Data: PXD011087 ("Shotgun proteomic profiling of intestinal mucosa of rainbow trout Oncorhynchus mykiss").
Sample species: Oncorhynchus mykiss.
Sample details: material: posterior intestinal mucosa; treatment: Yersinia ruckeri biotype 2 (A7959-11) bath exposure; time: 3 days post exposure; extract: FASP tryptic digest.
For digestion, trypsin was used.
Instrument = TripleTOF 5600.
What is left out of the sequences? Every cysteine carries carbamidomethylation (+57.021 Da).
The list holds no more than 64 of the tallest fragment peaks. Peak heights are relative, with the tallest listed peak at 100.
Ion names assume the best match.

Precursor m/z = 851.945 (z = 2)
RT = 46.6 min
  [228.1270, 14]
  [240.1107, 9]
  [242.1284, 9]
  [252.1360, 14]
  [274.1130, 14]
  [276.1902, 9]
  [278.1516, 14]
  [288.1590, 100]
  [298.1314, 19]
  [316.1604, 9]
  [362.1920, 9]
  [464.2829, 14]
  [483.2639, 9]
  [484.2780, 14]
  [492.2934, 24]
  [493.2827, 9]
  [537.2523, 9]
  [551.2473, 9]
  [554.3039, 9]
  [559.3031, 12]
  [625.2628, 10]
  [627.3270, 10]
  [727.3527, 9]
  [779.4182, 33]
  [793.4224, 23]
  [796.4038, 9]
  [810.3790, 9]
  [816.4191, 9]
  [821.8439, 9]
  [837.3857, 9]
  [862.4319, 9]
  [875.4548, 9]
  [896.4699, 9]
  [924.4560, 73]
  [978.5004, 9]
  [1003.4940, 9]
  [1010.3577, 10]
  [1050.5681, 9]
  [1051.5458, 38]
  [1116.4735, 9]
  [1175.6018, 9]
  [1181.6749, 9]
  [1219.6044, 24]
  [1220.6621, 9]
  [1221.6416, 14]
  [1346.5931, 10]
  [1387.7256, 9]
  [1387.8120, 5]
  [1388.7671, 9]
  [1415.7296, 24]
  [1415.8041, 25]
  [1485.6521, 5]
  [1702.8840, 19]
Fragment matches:
y3 288.16
y5 484.28
y8 779.42
b5 483.26
b6 554.30
b9 793.42
b10 924.46
b13 1219.60
b15 1415.73
b11-18 1003.49
a10 896.47
precursor 1702.88
Possible identities: {"GAKPEAPAAMPPTPVPTA": "probable"}
Elemental formula: C76H123N19O23S
Bond coverage: 6 of 17
Measured neutral mass: 1701.875 Da
Order not shown by the fragments: G1-E5, P7-A9, P11-T13, P14-V15, P16-A18